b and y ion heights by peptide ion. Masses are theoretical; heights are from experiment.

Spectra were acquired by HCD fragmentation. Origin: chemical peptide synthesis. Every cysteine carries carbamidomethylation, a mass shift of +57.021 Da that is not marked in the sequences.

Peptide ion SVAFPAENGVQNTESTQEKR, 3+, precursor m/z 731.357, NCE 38
<pre>
175.119(27%) <y1>
187.108(100%) <b2>
258.145(69%) <b3>
303.214(20%) <y2>
432.257(6%) <y3>
560.315(7%) <y4>
661.363(7%) <y5>
748.395(26%) <y6>
810.385(5%) <y14^2>
877.437(16%) <y7>
894.430(16%) <y16^2>
978.485(16%) <y8>
1092.528(27%) <y9>
1220.587(34%) <y10>
1490.719(5%) <y13>
</pre>

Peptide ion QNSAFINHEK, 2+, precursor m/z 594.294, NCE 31
<pre>
147.113(42%) <y1>
243.109(18%) <b2>
276.155(10%) <y2>
330.141(12%) <b3>
413.214(36%) <y3>
527.257(55%) <y4>
640.341(62%) <y5>
787.410(100%) <y6>
858.447(40%) <y7>
945.479(60%) <y8>
1059.522(32%) <y9>
</pre>

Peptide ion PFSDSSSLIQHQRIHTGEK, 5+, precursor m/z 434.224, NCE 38
<pre>
147.113(80%) <y1>
245.128(75%) <b2>
276.155(18%) <y2>
332.160(68%) <b3>
333.177(55%) <y3>
420.738(4%) <y7^2>
434.225(100%) <y4>
447.187(71%) <b4>
484.767(13%) <y8^2>
487.276(3%) <y12^3>
534.219(15%) <b5>
553.297(57%) <y9^2>
571.283(22%) <y5>
617.326(27%) <y10^2>
673.868(26%) <y11^2>
684.367(6%) <y6>
968.527(25%) <y8>
1105.586(17%) <y9>
</pre>

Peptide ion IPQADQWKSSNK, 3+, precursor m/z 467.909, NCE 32
<pre>
147.113(21%) <y1>
211.144(8%) <b2>
261.156(10%) <y2>
282.161(3%) <y5^2>
339.203(1%) <b3>
348.188(11%) <y3>
375.201(5%) <y6^2>
435.220(71%) <y4>
439.230(14%) <y7^2>
496.743(11%) <y8^2>
525.267(3%) <b5>
532.262(62%) <y9^2>
563.315(29%) <y5>
596.291(42%) <y10^2>
628.307(4%) <b11^2>
644.818(100%) <y11^2>
653.325(3%) <b6>
749.394(20%) <y6>
839.405(1%) <b7>
877.453(9%) <y7>
992.480(15%) <y8>
1063.517(28%) <y9>
1191.575(4%) <y10>
</pre>

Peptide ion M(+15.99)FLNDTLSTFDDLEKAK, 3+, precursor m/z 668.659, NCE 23
<pre>
147.113(4%) <y1>
218.150(3%) <y2>
294.689(2%) <y5^2>
295.111(30%) <b2>
346.245(4%) <y3>
352.203(3%) <y6^2>
408.195(23%) <b3>
409.716(2%) <y7^2>
475.287(3%) <y4>
483.251(8%) <y8^2>
522.238(3%) <b4>
533.774(9%) <y9^2>
577.290(20%) <y10^2>
588.372(3%) <y5>
633.832(8%) <y11^2>
637.265(3%) <b5>
684.356(15%) <y12^2>
703.398(6%) <y6>
738.313(8%) <b6>
741.870(18%) <y13^2>
798.891(83%) <y14^2>
818.425(15%) <y7>
855.433(100%) <y15^2>
928.967(19%) <y16^2>
938.429(2%) <b8>
965.494(11%) <y8>
1066.542(7%) <y9>
1153.573(13%) <y10>
1266.658(2%) <y11>
</pre>

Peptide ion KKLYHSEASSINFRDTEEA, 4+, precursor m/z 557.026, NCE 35
<pre>
129.102(100%) <b2^2>
219.098(6%) <y2>
257.197(5%) <b2>
335.705(7%) <b5^2>
370.281(4%) <b3>
379.221(7%) <b6^2>
443.743(16%) <b7^2>
479.261(23%) <b8^2>
522.777(16%) <b9^2>
533.345(3%) <b4>
566.293(32%) <b10^2>
592.972(6%) <b15^3>
622.835(11%) <b11^2>
626.655(8%) <b16^3>
669.669(10%) <b17^3>
670.404(7%) <b5>
679.857(5%) <b12^2>
753.391(2%) <b13^2>
757.436(2%) <b6>
778.347(4%) <y14^2>
867.384(5%) <y7>
886.478(2%) <b7>
939.479(6%) <b16^2>
957.515(3%) <b8>
1004.000(9%) <b17^2>
1131.579(4%) <b10>
</pre>

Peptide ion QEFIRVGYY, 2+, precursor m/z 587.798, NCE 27
<pre>
182.081(68%) <y1>
258.108(22%) <b2>
329.171(2%) <y5^2>
345.145(23%) <y2>
402.166(5%) <y3>
405.177(7%) <b3>
415.730(3%) <b7^2>
459.248(7%) <y7^2>
497.261(15%) <b8^2>
501.234(9%) <y4>
657.336(98%) <y5>
674.362(4%) <b5>
770.420(45%) <y6>
773.430(3%) <b6>
830.452(6%) <b7>
917.488(100%) <y7>
993.515(37%) <b8>
1046.531(16%) <y8>
</pre>